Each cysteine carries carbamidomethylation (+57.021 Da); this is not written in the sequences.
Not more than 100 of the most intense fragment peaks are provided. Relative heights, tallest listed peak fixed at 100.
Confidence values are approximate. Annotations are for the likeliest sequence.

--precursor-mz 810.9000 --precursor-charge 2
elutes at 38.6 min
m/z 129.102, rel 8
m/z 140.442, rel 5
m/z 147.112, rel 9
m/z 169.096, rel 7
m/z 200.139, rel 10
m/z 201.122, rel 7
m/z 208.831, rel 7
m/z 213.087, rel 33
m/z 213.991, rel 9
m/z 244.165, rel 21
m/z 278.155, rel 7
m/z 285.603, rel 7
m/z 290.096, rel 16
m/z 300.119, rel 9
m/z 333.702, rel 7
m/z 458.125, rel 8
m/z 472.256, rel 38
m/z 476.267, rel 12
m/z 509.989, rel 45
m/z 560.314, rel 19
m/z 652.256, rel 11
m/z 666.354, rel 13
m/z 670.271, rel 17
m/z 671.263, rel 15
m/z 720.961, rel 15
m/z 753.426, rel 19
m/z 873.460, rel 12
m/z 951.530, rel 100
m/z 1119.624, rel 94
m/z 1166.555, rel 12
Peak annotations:
mz,ion
147.11,y1+ +K
244.17,y2+ +P
472.26,y4+ +PM
753.43,y7+ +PAL
951.53,y9+ +PT
476.27,y9++
1119.62,y11+ +PA
560.31,y11++
666.35,y13++ +PD
290.10,b3+ +SDS
670.27,b7+
129.10,y1-H2O+
652.26,b7-H2O+
169.10,internal PA
213.09,internal PD
300.12,internal DSP
First choice: SDSPDPAPTPALPMPK - highly likely
Mods: none | Molecular formula: C71H113N17O24S | Error: -0.7 ppm | Bond coverage: 7 of 15 | Measured neutral mass: 1619.785 Da | Residues the ladder does not order: S1-S3, P4-D5, P6-A7, P8-T9, P10-L12, P13-M14

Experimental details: organism=Homo sapiens. Peptides were generated by digestion with trypsin. Fragmentation used: HCD.